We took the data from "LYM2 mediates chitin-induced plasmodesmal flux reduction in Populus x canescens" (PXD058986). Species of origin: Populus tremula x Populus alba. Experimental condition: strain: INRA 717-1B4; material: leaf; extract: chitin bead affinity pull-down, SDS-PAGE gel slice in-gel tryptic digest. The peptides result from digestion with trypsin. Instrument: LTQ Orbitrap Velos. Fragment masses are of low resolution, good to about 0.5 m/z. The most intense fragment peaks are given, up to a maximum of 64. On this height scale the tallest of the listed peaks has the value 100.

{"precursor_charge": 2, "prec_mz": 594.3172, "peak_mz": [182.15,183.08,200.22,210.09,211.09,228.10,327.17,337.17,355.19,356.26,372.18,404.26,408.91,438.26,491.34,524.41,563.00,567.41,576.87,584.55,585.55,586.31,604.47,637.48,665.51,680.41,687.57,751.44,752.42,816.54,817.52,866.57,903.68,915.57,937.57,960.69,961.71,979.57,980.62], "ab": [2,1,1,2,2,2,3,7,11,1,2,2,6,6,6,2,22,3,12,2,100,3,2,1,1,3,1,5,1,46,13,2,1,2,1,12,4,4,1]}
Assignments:
precursor-H2O²⁺	585.55
y8	816.54
y8 iso1	817.52
y10	960.69
b4-NH3	355.19
y5	491.34
y8²⁺	408.91
y10 iso1	961.71
b7-NH3	680.41
b6-NH3	567.41
b2-H2O	210.09
y6	604.47
b6	584.55
b2	228.10
b4-NH3 iso1	356.26
Sequence: QVGSPDISGLSK (very strong)
Calculated monoisotopic mass: 1186.6194 Da; Error: +0.4 ppm; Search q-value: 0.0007; Order taken from the database: Q1-V2, G3-S4, P5-D6, S8-K12